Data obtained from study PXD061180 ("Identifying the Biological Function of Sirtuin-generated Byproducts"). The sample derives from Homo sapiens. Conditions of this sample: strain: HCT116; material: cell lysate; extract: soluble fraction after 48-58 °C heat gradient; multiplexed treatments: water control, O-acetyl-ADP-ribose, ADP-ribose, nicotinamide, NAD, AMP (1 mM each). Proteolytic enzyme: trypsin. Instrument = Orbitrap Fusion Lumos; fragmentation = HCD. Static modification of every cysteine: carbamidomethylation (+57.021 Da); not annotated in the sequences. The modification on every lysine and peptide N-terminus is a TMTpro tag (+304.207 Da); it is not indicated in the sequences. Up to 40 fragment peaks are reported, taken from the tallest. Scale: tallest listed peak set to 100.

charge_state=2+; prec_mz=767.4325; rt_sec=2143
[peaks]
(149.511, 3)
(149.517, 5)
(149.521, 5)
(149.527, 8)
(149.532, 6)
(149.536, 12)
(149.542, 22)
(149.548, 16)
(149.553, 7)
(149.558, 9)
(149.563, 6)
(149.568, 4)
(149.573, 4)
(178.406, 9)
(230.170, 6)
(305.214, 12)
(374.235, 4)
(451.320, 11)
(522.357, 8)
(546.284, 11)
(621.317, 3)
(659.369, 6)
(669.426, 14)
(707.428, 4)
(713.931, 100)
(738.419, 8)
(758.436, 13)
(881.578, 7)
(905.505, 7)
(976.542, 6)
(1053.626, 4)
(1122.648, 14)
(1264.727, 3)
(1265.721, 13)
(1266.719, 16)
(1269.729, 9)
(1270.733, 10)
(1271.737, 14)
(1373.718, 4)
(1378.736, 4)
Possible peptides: none found
Neutral mass: 1532.850 Da